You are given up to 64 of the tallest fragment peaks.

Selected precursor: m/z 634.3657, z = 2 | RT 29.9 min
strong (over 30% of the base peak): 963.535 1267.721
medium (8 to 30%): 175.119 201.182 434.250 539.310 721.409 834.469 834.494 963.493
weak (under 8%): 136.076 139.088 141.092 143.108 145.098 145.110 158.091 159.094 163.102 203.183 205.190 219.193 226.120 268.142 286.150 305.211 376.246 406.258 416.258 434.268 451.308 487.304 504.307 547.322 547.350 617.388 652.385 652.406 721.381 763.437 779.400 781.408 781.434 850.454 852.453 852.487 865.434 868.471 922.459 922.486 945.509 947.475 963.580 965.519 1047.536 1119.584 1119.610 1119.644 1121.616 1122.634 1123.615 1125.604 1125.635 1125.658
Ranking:
1. [iTRAQ8plex]-EISFAIQR (confidence 0.98)
Formula: C50[13C]7H94N15[15N]O16
Calculated mass: 1266.7239 Da
Precursor error: -5.6 ppm
Explained intensity: 23%
Backbone bonds with an ion: 5 of 7
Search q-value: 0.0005
From protein: Methylmalonyl-CoA mutase, mitochondrial (MMUT, A0ABI7YG47)
Protein positions: 596-603
Species: Felis catus
Measured neutral mass: 1266.717 Da
Peak identities: 158.091 (y1-NH3) | 175.119 (y1) | 286.150 (y2-NH3) | 406.258 (a1) | 416.258 (y3) | 434.250 (b1) | 487.304 (y4) | 547.350 (b2) | 721.409 (y6) | 763.437 (b4-H2O) | 781.434 (b4) | 834.469 (b5-H2O) | 834.494 (y7) | 852.487 (b5)

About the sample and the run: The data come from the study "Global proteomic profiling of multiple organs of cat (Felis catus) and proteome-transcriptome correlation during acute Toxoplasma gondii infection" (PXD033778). Organism of origin: Felis catus. The protein sample was treated with trypsin for digestion. The peptides were measured on TripleTOF 5600.